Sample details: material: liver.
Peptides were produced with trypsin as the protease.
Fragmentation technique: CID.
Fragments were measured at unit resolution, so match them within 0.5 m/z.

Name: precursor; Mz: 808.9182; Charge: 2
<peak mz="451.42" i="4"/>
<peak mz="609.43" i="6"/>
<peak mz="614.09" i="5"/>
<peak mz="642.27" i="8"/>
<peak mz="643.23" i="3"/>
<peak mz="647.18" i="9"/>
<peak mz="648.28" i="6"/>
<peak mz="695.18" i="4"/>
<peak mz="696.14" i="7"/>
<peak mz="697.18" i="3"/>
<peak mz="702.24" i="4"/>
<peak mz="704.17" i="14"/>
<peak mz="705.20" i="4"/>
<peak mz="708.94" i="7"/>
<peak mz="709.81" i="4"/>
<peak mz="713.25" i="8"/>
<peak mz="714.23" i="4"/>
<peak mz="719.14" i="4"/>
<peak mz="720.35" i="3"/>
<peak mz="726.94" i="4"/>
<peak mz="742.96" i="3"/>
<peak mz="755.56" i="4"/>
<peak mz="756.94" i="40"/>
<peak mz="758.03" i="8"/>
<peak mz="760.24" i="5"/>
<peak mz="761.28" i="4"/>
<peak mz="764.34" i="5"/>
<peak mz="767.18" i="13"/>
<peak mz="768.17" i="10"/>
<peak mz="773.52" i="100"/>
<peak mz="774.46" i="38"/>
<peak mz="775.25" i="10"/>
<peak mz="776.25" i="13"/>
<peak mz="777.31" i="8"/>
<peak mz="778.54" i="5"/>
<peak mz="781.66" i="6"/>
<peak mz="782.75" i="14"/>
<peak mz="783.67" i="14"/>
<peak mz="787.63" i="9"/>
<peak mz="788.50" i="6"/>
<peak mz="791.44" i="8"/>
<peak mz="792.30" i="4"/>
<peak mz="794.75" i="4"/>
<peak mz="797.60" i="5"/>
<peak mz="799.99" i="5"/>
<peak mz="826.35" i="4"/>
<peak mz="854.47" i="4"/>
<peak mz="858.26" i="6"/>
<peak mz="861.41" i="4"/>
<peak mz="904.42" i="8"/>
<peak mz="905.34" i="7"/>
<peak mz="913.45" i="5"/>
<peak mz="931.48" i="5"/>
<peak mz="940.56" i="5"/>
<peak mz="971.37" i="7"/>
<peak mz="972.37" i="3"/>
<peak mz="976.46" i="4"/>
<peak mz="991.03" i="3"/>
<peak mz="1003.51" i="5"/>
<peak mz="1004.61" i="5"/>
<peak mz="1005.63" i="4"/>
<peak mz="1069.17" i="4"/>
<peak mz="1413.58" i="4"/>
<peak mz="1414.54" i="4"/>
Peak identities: 647.18 = y7, 704.17 = y8, 904.42 = y10, 1003.51 = y11, 614.09 = b5, 713.25 = b6, 913.45 = b8, 1413.58 = b14, 705.20 = y8 M+1, 714.23 = b6 M+1
Candidates, best first:
#1 (cam)-LGEWAVVTGGTDGIGK: 0.35